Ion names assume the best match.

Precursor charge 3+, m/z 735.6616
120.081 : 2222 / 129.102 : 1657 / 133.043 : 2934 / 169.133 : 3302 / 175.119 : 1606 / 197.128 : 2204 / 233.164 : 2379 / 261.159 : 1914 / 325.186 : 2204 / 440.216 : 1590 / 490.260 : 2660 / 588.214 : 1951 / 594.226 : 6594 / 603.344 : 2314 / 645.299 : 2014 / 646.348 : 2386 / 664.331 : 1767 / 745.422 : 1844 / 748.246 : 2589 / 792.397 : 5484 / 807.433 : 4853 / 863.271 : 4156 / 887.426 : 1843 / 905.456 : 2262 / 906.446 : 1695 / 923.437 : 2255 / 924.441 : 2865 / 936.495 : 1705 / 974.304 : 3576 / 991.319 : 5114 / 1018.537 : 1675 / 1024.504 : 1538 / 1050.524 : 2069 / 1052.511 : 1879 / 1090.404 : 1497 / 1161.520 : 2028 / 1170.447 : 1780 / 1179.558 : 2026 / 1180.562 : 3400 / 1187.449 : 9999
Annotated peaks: [(1187.45, "y10"), (594.23, "y10^2"), (991.32, "y8"), (863.27, "y7"), (974.30, "y8-NH3"), (169.13, "int PV-CO"), (133.04, "C(cam) immonium"), (748.25, "y6"), (646.35, "b6"), (233.16, "a2"), (905.46, "b8"), (120.08, "F immonium"), (197.13, "int PV"), (325.19, "int PVQ"), (588.21, "y5"), (261.16, "b2"), (745.42, "b7"), (887.43, "b8-H2O"), (1170.45, "y10-NH3"), (1018.54, "b9"), (1090.40, "y9")]
Peptide call: FLLSQGVC(cam)IPVQDC(cam)GC(cam)THN
Probability: 0.99
Mods: carbamidomethylation on C8, carbamidomethylation on C14 and carbamidomethylation on C16; Molecular formula: C92H145N27O30S3; Cleavages seen: 10 of 18; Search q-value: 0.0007; Organism: Homo sapiens; Neutral mass: 2203.963 Da; Peptide ends: one end was not made by the enzyme

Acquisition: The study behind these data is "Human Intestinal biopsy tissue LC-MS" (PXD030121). The biological source of the sample is Homo sapiens. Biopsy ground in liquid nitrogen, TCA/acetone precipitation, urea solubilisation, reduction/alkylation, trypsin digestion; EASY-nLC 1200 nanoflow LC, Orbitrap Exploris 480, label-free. Recorded for this sample: material: colon biopsy tissue; clinical group: severe ulcerative colitis; treatment: none (no infliximab history). Protein digestion was performed with trypsin. Mass spectrometer: Orbitrap Exploris 480. Fragmentation method: HCD.